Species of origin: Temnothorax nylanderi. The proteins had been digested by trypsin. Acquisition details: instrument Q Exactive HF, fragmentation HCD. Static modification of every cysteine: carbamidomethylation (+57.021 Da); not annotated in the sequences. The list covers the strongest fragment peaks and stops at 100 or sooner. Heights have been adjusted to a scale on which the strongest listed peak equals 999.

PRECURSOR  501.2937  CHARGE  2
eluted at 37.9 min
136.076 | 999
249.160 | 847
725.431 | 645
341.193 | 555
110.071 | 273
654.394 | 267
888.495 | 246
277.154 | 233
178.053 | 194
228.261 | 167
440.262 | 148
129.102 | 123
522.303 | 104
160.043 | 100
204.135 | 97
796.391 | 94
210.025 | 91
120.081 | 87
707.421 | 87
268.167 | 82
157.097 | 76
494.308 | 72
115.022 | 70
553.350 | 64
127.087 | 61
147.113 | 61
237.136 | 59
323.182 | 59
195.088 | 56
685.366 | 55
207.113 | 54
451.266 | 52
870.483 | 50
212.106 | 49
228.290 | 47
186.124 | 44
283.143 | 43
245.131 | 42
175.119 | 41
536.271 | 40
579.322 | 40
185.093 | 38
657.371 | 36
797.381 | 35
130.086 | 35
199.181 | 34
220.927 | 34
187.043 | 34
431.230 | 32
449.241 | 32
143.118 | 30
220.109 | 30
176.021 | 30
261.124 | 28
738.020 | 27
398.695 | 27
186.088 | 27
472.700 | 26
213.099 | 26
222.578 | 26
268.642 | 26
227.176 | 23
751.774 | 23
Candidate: IYATLVHGK, weak; IYATIVHGK, weak
I/L variants: identical fragment masses.
Neutral mass: 1000.573 Da
Labelled peaks (top candidate):
110.071 imm. H
129.102 y1-18
130.086 y1-17
136.076 imm. Y
147.113 y1
186.124 y2-18
195.088 HG internal
204.135 y2
237.136 VH internal
249.160 a2
277.154 b2
323.182 y3-18
341.193 y3
431.230 b4-18
440.262 y4
449.241 b4
451.266 TLVH internal
553.350 y5
654.394 y6
707.421 y7-18
725.431 y7
870.483 y8-18
888.495 y8